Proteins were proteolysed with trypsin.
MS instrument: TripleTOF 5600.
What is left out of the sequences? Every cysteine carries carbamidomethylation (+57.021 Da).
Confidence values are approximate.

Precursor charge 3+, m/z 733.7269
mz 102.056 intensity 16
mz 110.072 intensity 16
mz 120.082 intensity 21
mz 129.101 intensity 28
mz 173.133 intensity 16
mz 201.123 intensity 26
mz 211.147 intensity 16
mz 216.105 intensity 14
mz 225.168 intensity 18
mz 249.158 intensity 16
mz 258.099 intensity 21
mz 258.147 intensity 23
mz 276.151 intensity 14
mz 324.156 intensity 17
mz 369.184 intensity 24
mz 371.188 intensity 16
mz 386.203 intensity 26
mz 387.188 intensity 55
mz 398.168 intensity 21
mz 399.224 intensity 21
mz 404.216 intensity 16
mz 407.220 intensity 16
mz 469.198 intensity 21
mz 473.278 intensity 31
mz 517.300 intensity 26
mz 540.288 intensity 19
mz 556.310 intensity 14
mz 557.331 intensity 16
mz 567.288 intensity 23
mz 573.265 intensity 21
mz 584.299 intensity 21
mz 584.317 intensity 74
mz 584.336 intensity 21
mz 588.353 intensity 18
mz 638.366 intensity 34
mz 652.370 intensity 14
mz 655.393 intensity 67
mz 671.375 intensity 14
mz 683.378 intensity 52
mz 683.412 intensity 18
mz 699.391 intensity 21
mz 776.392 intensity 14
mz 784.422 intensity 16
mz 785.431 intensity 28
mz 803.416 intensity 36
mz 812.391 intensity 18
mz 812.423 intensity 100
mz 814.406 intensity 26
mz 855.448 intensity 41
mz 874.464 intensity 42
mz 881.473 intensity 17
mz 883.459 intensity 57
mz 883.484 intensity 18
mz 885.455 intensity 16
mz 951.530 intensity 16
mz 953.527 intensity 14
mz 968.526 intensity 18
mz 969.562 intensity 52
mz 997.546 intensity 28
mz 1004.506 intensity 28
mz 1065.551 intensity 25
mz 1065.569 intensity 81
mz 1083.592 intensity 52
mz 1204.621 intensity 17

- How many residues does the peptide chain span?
  It contains 20 residues.

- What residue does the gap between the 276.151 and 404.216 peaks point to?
  For a gap of 128.065, the match is glutamine (Q), with residue mass 128.059.

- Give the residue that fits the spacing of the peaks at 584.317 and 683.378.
  The spacing comes out at 99.061. That corresponds to valine (V), residue mass 99.068.

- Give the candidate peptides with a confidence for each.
  1. RLEGQVEALSLEASQALQEK - near certain

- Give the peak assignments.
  {"imm E": 102.056, "y1-H2O": 129.101, "y2-H2O": 258.147, "y2": 276.151, "y3-H2O": 386.203, "y3-NH3": 387.188, "y3": 404.216, "y4": 517.300, "b5-NH3": 567.288, "b5": 584.317, "a6": 655.393, "b6": 683.378, "y7": 803.416, "b7": 812.423, "y8": 874.464, "b8": 883.459, "b10-H2O": 1065.569, "b10": 1083.592}

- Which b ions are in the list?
  b5, b6, b7, b8 and b10.

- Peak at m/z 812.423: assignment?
  The peak at m/z 812.423 is the ion b7, which here means the first 7 residues (RLEGQVE), charge 1+.